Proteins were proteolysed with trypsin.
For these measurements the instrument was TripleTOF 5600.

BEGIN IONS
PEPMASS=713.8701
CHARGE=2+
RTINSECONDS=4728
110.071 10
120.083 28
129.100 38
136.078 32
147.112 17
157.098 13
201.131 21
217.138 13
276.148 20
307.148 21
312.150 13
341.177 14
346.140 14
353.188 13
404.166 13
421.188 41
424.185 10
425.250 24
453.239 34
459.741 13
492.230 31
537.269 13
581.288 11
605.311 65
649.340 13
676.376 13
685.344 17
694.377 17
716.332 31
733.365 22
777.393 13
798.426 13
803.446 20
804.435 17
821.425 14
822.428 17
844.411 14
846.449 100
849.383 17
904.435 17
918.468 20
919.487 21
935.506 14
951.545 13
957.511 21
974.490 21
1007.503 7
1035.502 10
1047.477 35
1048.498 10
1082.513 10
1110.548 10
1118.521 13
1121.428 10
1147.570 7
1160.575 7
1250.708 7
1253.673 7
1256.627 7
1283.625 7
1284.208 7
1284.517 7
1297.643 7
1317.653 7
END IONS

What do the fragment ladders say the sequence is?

Neutral mass 1425.726 Da (precursor m/z 713.8701, 2+).

From the C-terminus, the y series, with water plus one proton (19.018) as its origin:
y1 147.112: +128.094 = K
y2 307.148: +160.036 = C(+57.02)
y3 421.188: +114.040 = N
y4 492.230: +71.042 = A
y5 605.311: +113.081 = L/I
y6 733.365: +128.054 = Q
y7 846.449: +113.084 = L/I
y8 974.490: +128.041 = Q
The last y ion falls 452.24 short of MH+, which corresponds to residues not identified by this step

The b series is read from the N-terminus and starts from a proton (1.007):
b ion 453.239: +452.232 = residues not identified by this step
b ion 581.288: +128.049 = Q
b ion 694.377: +113.089 = L/I
b ion 822.428: +128.051 = Q
b ion 935.506: +113.078 = L/I

So far the sequence reads {452.232}QLQLANC(cam)K, with masses in place of the unread parts. L stands for leucine or isoleucine, which have the same mass.

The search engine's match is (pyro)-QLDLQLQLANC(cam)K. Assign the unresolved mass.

452.232 Da is (pyro)-QLDL, whose residues add up to 452.227.
The whole peptide comes to 1425.729 Da, against 1425.726 measured.

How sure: 99%
Annotation:
147.112	y1
307.148	y2
421.188	y3
492.230	y4
605.311	y5
733.365	y6
846.449	y7
974.490	y8
453.239	b4
581.288	b5
694.377	b6
822.428	b7
935.506	b8
129.100	y1-H2O
404.166	y3-NH3
716.332	y6-NH3
649.340	y11-H2O(2+)
676.376	b6-H2O
804.435	b7-H2O
312.150	a3